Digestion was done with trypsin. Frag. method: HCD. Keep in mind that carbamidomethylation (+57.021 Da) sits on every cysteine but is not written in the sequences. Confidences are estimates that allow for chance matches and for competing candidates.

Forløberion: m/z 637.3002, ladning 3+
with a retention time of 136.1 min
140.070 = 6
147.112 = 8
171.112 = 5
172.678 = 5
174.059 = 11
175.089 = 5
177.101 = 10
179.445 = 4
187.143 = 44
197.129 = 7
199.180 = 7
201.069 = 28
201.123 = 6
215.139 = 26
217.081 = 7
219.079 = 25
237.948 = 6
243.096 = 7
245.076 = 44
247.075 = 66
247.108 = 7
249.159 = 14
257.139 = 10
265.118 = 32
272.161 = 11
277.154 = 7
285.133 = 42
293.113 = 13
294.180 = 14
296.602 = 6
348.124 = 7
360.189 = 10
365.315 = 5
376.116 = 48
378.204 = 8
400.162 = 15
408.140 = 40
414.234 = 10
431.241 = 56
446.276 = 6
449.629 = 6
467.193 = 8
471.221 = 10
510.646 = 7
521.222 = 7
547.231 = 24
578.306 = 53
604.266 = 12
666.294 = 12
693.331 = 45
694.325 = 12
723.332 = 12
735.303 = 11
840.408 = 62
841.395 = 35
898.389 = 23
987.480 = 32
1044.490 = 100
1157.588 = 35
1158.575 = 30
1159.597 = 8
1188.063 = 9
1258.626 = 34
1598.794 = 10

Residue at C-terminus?
Lysine [K].

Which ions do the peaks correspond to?
- 1044.490: y8+
- 247.075: b2+
- 840.408: y6+
- 431.241: y3+
- 578.306: y4+
- 376.116: b3+
- 693.331: y5+
- 245.076: internal DE
- 187.143: internal LT-CO
- 285.133: internal FH
- 408.140: internal DEY
- 1157.588: y9+
- 1258.626: y10+
- 265.118: internal EY-CO
- 987.480: y7+
- 215.139: internal LT
- 219.079: a2+
- 547.231: internal FDFH
- 400.162: internal DFH
- 294.180: y2+
- 293.113: internal EY
- 735.303: b6-H2O+
- 272.161: internal TLG
- 257.139: internal FH-CO
- 360.189: internal YLT-H2O
- 467.193: internal GFFD
- 378.204: internal YLT
- 147.112: y1+
- 277.154: y2-NH3+
- 197.129: internal LT-H2O
- 521.222: internal DEYL
- 217.081: internal DE-CO
- 348.124: a3+
- 171.112: internal LG

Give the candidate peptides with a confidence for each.
MDEYLTLGFFDFHFK
Probability correct: 0.99
Other possibilities: none found

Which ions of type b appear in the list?
b2 and b3.

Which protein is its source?
Lipoate-protein ligase A (lplA, P60809, Bdellovibrio bacteriovorus), residues 256 to 270.